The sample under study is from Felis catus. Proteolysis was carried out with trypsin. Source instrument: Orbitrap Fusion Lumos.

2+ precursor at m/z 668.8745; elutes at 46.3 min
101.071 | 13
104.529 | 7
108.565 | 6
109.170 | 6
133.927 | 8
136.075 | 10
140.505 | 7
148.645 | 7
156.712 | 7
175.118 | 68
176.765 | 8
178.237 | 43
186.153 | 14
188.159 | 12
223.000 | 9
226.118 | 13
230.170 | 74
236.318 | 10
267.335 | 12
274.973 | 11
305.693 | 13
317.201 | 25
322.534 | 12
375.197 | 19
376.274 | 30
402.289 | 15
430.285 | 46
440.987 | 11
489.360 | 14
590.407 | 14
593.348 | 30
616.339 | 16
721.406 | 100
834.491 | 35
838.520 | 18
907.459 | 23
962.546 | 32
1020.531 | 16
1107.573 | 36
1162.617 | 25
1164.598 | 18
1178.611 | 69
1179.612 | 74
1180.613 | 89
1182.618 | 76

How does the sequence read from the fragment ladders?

The precursor, m/z 668.8745 with charge state 2+, has neutral mass 1335.734 Da.

From the C-terminus, the y series, with water plus one proton (19.018) as its origin:
y1 175.118: +156.100 = R
y3 375.197: +200.079 = maybe A + E; order not shown
y5 616.339: +241.142 = maybe L/I + Q; order not shown
y7 907.459: +291.120 = maybe Q + Y; order not shown
Interval from the last y ion to the full peptide (MH+): 429.28 = maybe L/I + S, or T + V, after taking off the terminal +229.16; order not shown

The b ions, taken from the N-terminus, build up from a proton (1.007):
b1 317.201: +316.194 = S with the terminal +229.16
b2 430.285: +113.084 = L/I
b3 593.348: +163.063 = Y
b4 721.406: +128.058 = Q
b5 834.491: +113.085 = L/I
b6 962.546: +128.055 = Q
b8 1162.617: +200.071 = maybe A + E; order not shown
Whole peptide (MH+, less water) minus the last b ion: 156.11 = R

These steps get as far as [TMT6plex]-SLYQLQ{200.071}R, leaving the gaps open. L = Leu or Ile.

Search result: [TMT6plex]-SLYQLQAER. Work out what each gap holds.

- AE: calculated 200.080, observed 200.071
Peptide mass: 1335.735 Da (calculated).

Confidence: 0.99
Peaks accounted for: imm Q 101.071; imm Y 136.075; y1 175.118; whole tag 230.170; b1 317.201; y3 375.197; a2 402.289; b2 430.285; b3 593.348; y5 616.339; b4 721.406; b5 834.491; y7 907.459; b6 962.546; b8 1162.617